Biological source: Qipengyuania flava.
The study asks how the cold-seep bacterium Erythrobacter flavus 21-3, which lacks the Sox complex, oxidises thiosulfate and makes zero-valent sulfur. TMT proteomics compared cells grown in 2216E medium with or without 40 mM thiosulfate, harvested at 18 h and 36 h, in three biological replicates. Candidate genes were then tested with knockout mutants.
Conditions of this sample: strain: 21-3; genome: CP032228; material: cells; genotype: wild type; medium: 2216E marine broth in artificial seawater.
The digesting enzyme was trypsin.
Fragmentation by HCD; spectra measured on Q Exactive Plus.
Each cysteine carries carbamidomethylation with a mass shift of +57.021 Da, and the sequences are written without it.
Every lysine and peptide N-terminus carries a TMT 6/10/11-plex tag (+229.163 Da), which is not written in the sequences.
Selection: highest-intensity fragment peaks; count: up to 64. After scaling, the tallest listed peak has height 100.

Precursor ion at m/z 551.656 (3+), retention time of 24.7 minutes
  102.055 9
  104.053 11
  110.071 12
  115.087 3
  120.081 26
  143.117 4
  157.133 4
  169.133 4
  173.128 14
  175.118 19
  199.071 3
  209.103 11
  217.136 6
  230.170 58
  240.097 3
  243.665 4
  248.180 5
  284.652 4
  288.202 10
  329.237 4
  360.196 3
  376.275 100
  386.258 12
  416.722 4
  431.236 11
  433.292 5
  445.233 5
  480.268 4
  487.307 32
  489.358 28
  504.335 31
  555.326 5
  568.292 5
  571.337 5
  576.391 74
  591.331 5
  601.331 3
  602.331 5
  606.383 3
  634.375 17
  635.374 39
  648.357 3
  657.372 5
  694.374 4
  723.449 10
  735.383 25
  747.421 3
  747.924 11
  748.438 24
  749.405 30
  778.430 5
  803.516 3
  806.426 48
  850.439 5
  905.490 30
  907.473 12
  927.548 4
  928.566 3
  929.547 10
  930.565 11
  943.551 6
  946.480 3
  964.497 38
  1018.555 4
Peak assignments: {"376.275": "y1 +K", "489.358": "y2 +I", "576.391": "y3 +S", "803.516": "y6 +GGI", "386.258": "b2 +GV", "487.307": "b3 +T", "634.375": "b4 +F", "749.405": "b5 +D", "907.473": "b7 +TG", "964.497": "b8 +G", "946.480": "b8-H2O", "606.383": "a4", "120.081": "F immonium", "230.170": "cleaved tag"}
Candidate sequences:
- GVTFDTGGISIK [99%]
Modified residues: only the fixed ones | Elemental formula: C69[13C]8H127N15[15N]2O22 | Calculated monoisotopic mass: 1651.9551 Da | Share of listed intensity explained: 48% | Bonds covered: 10 of 11 | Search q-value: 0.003 | From protein: Probable cytosol aminopeptidase (pepA, A0A5P6NDS8) | Species: Qipengyuania flava | Observed mass: 1651.946 Da | Order not fixed by the main ion series: G1-V2